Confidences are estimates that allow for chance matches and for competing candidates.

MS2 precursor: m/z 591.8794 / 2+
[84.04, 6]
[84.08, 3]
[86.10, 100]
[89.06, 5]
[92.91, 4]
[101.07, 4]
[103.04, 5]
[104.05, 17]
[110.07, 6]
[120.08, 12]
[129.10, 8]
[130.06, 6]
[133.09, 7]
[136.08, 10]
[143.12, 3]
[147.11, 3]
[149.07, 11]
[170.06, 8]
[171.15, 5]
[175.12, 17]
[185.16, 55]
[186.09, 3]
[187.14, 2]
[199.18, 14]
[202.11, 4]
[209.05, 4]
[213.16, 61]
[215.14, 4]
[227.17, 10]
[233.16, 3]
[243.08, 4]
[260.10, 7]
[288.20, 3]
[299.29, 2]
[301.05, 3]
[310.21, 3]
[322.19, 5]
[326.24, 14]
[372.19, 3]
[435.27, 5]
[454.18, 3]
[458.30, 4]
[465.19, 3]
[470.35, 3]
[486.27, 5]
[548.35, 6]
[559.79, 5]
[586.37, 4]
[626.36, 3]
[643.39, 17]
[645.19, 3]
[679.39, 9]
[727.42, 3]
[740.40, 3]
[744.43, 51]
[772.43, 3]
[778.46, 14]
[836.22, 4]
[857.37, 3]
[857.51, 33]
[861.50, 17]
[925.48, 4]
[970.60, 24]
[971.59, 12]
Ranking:
- LVILTGQGLLR (prob. 0.99)
Modifications: none | Chemical formula: C54H99N15O14 | Calculated monoisotopic mass: 1181.7496 Da | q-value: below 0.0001 | Source protein: NADH-quinone oxidoreductase (nuoG, A0A0K2G7Z6) | Residues: 511-521
Peak labels: imm(Q-NH3) 84.04, imm(L/I) 86.10, imm(Q) 101.07, y1 175.12, a2 185.16, int GQ 186.09, int LT-CO 187.14, int IL-CO 199.18, b2 213.16, int LT 215.14, int IL 227.17, y2 288.20, b3 326.24, y4 458.30, y5 586.37, y6-NH3 626.36, y6 643.39, y7 744.43, y8 857.51, y9 970.60
Probable second peptide in the scan: MQM[Oxidation]VMLIFR (2+, m/z 592.80): b2 260.10, y2 322.19, y3 435.27, y4 548.35, y5 679.39, y6 778.46

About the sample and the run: The material is from Nitrospira moscoviensis. Experimental condition: run type: fraction series; strain: M-1; genome: NZ_CP011801.1; material: cells; medium: NOB mineral salts medium with nitrite; setting: membrane bioreactor, steady state; extract: soluble protein fraction, high pH reversed-phase fractionated; fraction: high pH fraction 8. Protein cleavage by trypsin. MS/MS acquired on Q Exactive.